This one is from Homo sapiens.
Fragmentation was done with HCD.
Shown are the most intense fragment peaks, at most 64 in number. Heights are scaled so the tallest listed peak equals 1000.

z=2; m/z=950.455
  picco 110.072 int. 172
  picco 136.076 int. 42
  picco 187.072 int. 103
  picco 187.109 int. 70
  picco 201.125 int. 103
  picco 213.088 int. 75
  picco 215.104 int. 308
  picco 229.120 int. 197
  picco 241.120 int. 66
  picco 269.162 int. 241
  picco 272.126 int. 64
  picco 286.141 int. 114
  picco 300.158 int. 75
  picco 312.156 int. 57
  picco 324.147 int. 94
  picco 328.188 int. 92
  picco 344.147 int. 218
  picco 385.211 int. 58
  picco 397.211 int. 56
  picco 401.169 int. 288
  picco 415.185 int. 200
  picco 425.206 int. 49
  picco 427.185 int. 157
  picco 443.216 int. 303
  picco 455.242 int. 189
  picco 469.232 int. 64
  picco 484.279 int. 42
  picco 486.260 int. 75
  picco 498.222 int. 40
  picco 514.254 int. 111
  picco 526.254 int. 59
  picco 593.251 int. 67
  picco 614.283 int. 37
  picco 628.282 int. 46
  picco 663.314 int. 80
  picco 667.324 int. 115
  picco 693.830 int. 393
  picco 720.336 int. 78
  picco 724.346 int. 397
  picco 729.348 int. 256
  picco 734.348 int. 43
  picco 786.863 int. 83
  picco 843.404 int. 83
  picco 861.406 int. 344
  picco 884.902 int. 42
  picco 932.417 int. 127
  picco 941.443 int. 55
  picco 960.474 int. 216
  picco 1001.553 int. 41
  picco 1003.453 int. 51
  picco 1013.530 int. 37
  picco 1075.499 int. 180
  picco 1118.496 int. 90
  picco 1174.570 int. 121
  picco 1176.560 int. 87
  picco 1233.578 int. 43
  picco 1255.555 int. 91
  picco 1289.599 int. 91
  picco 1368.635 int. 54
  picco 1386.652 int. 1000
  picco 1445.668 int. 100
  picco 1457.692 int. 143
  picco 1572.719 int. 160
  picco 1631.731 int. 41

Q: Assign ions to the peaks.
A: y12 = 1386.652 | y6 = 724.346 | y12^2 = 693.830 | y7 = 861.406 | b2 = 215.104 | b4 = 443.216 | y13^2 = 729.348 | y2 = 269.162 | int DID = 344.147 | y8 = 960.474 | int DIDA = 415.185 | int DI = 229.120 | y3 = 455.242 | y9 = 1075.499 | immonium H = 110.072 | y14 = 1572.719 | int PDVD = 427.185 | y13 = 1457.692 | y10 = 1174.570 | y5 = 667.324 | b5 = 514.254 | int DI-28 = 201.125 | int DA = 187.072 | b14 = 1445.668 | int WH = 324.147 | b3 = 328.188 | y11 = 1289.599 | b11 = 1176.560 | y15^2 = 843.404 | y14^2 = 786.863 | int PDVDVH = 663.314 | a5 = 486.260 | int PD = 213.088 | int IDA = 300.158 | a2 = 187.109 | int PDVDV = 526.254 | int PDV = 312.156 | int IDAP = 397.211 | prec-18^2 = 941.443 | y12-18 = 1368.635 | b4-18 = 425.206 | b12 = 1233.578 | b16^2 = 884.902 | b15 = 1631.731

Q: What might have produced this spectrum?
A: VDIDAPDVDVHGPDWHL
Estimated confidence: very high

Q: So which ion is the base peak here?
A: You are looking at y12 at m/z 1386.652, which corresponds to the last 12 residues (PDVDVHGPDWHL), charge 1+.

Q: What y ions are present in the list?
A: y2, y3, y5, y6, y7, y8, y9, y10, y11, y12, y13, y14 and y15.